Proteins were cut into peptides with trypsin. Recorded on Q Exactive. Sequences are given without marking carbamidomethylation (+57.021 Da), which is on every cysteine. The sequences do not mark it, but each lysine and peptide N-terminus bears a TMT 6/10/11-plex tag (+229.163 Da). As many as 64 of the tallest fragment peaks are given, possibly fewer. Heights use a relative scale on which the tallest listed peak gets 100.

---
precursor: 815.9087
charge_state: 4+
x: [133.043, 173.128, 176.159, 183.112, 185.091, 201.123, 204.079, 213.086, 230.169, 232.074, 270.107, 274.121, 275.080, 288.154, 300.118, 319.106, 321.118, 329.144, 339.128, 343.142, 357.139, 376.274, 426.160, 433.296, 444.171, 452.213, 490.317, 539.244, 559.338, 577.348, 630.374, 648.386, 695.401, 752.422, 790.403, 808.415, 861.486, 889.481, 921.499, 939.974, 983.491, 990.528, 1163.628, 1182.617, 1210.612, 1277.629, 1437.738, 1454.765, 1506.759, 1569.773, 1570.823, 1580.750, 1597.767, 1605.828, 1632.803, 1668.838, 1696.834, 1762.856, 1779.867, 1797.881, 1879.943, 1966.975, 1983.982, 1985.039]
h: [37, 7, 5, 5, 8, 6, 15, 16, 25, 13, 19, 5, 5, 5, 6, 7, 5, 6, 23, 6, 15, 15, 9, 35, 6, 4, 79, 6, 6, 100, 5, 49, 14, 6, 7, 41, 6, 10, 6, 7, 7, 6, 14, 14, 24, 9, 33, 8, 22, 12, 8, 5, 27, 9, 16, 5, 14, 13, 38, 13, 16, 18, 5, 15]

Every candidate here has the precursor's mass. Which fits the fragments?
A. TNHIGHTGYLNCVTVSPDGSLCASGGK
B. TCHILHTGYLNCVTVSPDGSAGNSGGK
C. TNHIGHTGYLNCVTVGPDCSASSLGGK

Which one? A, TNHIGHTGYLNCVTVSPDGSLCASGGK. The number of matched b and y ions is 18 for A, 4 for B and 12 for C.

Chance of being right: 0.99
Assigned peaks: 133.043 -> Imm-C(cam), 173.128 -> int VT-CO, 183.112 -> int VT-H2O, 185.091 -> int SP, 201.123 -> int VT, 204.079 -> int CA-CO, 213.086 -> int PD, 230.169 -> intact tag, 232.074 -> int CA, 270.107 -> int PDG, 274.121 -> int LC, 275.080 -> int NC, 288.154 -> int TVS, 300.118 -> int SPD, 319.106 -> int CAS, 357.139 -> int SPDG, 376.274 -> y1, 433.296 -> y2, 490.317 -> y3, 559.338 -> y4-H2O, 577.348 -> y4, 630.374 -> y5-H2O, 648.386 -> y5, 695.401 -> b4, 752.422 -> b5, 790.403 -> y6-H2O, 808.415 -> y6, 861.486 -> a6, 889.481 -> b6, 921.499 -> y7, 939.974 -> b15-H2O 2+, 983.491 -> b16-H2O 2+, 990.528 -> b7, 1182.617 -> a9, 1210.612 -> b9, 1277.629 -> y11, 1437.738 -> b11, 1569.773 -> a12, 1580.750 -> b12-NH3, 1597.767 -> b12, 1668.838 -> a13, 1696.834 -> b13, 1779.867 -> b14-H2O, 1797.881 -> b14, 1983.982 -> b16